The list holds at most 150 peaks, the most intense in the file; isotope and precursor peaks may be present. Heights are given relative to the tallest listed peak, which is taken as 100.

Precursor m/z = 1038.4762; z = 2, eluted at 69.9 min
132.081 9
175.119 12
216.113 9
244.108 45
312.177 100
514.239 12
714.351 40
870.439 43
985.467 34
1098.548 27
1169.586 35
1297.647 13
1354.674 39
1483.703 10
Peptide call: GWFDSEGQALDGVSISDHR
Conf.: firm
Could also be: none found
Elemental formula: C89H130N26O32; Protein match: Replication protein A 70 kDa DNA-binding subunit (Rpa1, Q8VEE4); Location: 422-440; Measured neutral mass: 2074.938 Da; Order taken from the database: G1-W2, F3-S5, G12-V13, S14-I15, S16-D17
Identified fragments:
y1	175.119
y2	312.177
y4	514.239
y6	714.351
y8	870.439
y9	985.467
y10	1098.548
y11	1169.586
y12	1297.647
y13	1354.674
y14	1483.703
b2	244.108
a2	216.113

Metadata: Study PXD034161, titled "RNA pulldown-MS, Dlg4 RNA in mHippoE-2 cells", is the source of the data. The specimen is from Mus musculus. Sample conditions: strain: mHippoE-2; material: hippocampal cell line lysate; extract: RNA pulldown, streptavidin-agarose, biotin elution. Protein digestion was performed with trypsin. Instrument | Q Exactive HF.